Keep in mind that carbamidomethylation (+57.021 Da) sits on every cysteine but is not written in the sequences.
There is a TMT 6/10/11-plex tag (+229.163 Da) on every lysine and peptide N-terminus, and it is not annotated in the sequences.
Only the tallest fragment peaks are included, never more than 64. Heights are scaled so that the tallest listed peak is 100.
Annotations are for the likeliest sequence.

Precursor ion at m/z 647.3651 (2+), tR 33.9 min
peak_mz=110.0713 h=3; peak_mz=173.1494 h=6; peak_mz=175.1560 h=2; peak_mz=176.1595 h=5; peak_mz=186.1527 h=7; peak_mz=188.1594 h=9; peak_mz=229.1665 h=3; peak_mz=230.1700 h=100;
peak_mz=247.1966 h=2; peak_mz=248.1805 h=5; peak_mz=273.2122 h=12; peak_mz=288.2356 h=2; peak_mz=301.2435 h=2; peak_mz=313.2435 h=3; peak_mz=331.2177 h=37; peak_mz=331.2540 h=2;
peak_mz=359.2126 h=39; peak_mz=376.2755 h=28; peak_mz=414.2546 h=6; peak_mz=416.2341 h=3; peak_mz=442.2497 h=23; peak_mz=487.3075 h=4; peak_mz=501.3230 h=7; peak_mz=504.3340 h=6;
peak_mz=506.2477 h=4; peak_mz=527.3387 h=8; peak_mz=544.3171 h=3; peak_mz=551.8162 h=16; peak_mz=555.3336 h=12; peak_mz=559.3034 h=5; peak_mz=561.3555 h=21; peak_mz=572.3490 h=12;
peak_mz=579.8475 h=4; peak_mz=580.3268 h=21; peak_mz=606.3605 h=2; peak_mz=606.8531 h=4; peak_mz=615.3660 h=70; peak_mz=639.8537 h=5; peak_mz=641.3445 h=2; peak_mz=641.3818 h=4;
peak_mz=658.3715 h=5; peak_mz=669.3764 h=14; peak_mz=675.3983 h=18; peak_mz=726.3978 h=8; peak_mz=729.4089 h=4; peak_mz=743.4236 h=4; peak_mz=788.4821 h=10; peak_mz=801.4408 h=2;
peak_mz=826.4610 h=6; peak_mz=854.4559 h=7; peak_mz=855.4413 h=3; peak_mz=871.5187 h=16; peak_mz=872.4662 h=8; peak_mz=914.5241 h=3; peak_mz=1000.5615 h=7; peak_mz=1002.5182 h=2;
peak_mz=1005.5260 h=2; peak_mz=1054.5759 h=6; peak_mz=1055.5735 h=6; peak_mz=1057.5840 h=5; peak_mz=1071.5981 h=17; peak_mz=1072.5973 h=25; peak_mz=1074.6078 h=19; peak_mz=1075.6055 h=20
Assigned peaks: y1+ 376.2755; y2+ 504.3340; y3+ 561.3555; y4+ 675.3983; y5+ 788.4821; b1+ 359.2126; b2+ 506.2477; y2-NH3+ 487.3075; y4-NH3+ 658.3715; y6-CH4SO+ 871.5187; b2-CH4SO+ 442.2497; b3-CH4SO+ 555.3336; b4-CH4SO+ 669.3764; b5-CH4SO+ 726.3978; b6-CH4SO+ 854.4559; a1+ 331.2177; p-CH4SO++ 615.3660; tag ion 230.1700
Interpretation: EM[Oxidation]LNGQK
Estimated confidence: 99%
Alternatives: none found
PTMs: oxidation on M2
Chemical formula: C49[13C]8H98N12[15N]2O17S
Matched intensity: 58%
Bond coverage: 6 of 6
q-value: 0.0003
Species: Mus musculus
Neutral mass: 1292.716 Da
Residues the ladder does not order: none

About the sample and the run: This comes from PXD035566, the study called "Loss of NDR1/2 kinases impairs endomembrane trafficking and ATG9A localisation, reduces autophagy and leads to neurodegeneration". Organism of origin: Mus musculus. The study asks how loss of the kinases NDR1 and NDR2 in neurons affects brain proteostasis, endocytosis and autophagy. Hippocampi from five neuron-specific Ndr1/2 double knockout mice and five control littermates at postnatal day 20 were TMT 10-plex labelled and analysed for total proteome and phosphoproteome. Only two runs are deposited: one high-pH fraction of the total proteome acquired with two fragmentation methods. Sample details: strain: C57BL/6J background; material: hippocampus; time: postnatal day 20; extract: total proteome (phospho-enrichment flow-through), high-pH reversed-phase fraction; tmt mix: 5 control and 5 Ndr1/2 double knockout hippocampi; fraction: high-pH fraction 4. The peptides result from digestion with trypsin. Spectra were acquired by HCD fragmentation; the instrument was Orbitrap Eclipse.